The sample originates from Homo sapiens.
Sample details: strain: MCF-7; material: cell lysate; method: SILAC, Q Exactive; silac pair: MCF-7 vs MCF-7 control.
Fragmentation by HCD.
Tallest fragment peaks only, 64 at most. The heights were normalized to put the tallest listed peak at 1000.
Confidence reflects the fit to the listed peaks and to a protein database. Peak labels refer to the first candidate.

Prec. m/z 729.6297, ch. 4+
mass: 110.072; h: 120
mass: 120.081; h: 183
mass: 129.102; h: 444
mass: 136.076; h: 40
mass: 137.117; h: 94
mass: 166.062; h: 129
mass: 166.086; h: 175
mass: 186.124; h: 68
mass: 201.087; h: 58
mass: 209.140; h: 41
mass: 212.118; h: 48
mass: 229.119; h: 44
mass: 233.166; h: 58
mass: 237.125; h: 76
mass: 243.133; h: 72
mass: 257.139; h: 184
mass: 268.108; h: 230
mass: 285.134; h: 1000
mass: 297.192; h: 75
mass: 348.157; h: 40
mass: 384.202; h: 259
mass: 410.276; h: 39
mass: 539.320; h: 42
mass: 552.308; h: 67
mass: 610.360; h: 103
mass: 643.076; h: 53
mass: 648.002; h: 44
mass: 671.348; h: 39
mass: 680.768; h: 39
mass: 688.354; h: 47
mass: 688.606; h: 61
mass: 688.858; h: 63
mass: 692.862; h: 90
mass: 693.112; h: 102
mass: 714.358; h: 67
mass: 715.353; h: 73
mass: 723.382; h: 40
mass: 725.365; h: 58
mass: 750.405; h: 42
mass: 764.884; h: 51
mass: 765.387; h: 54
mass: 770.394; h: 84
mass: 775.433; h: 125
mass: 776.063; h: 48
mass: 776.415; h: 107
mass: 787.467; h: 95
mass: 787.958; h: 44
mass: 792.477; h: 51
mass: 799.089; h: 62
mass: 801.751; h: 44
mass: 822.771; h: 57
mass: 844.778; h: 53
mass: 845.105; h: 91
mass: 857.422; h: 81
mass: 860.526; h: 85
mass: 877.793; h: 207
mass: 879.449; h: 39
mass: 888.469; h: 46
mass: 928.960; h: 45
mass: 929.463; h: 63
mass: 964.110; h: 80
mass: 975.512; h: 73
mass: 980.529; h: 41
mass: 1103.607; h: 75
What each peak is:
166.09 y(1) +F
237.13 y(2) +A
775.43 y(7)
975.51 y(9) +AE
1103.61 y(10) +K
552.31 y(10)^2+
980.53 y(19)^2+
801.75 y(23)^3+
844.78 y(24)^3+ +E
877.79 y(25)^3+ +V
692.86 y(26)^4+ +H
285.13 b(2) +FH
384.20 b(3) +V
857.42 b(16)^2+
671.35 b(19)^3+ +VKA
714.36 b(20)^3+ +E
770.39 b(22)^3+ +PA
348.16 y(3)-H2O
879.45 y(17)-NH3^2+
257.14 a(2)
725.37 prec-NH3^4+
186.12 internal-GK
201.09 internal-AE
229.12 internal-VE
243.13 internal-IE
297.19 internal-PAK
410.28 internal-PAKI
539.32 internal-PAKIE
110.07 Imm-H
120.08 Imm-F
693.11 y(26)^4+ iso1
845.11 y(24)^3+ iso1
Suggested sequence: FHVEEEGKGKDASGNKVKAEPAKIEAF (90%)
Mods: none
Theoretical neutral mass: 2914.4825 Da
Error: +2.5 ppm
Share of listed intensity explained: 60%
Species: Homo sapiens
Order not shown by the fragments: E5-K8, G9-K16, P21-A22, K23-E25